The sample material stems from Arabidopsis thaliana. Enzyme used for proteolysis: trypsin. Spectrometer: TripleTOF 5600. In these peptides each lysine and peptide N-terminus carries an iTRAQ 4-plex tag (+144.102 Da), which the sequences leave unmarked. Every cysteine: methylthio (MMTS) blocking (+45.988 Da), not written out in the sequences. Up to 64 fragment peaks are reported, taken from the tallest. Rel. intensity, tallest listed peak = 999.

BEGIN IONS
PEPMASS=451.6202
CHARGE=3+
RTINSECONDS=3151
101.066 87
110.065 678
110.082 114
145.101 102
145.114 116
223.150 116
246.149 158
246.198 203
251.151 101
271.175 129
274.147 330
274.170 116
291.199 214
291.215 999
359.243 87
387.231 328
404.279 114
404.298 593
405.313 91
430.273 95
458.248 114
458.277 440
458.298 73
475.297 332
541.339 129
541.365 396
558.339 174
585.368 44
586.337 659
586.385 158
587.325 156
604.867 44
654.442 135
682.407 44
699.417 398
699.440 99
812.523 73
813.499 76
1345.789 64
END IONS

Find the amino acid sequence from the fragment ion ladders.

The precursor's neutral mass is 1351.839 Da, given m/z 451.6202 and charge 3+.

y ladder from the C-terminus, baseline water + proton = 19.018:
y1 291.215: +272.197 = K(+144.10)
y2 404.298: +113.083 = L/I
y3 541.365: +137.067 = H
y4 654.442: +113.077 = L/I
Remainder from the last y ion to MH+: 698.40 = a gap (residues unknown)

The b ladder begins at 1.007 (a proton) and is read from the N-terminus:
b1 274.147: +273.140 = E with the terminal +144.10
b2 387.231: +113.084 = L/I
b3 458.277: +71.046 = A
b4 586.337: +128.060 = Q
b5 699.417: +113.080 = L/I

Assigned peptide ELAQILHIK, theoretical mass 1351.843 Da. These steps cannot tell L from I.

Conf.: near certain
Fragment annotation: {"y_1": 291.215, "y_2": 404.298, "y_3": 541.365, "y_4": 654.442, "b_1": 274.147, "b_2": 387.231, "b_3": 458.277, "b_4": 586.337, "b_5": 699.417, "y_7-NH3^2": 475.297, "a_2": 359.243, "a_3": 430.273, "a_4": 558.339, "int. LH": 251.151}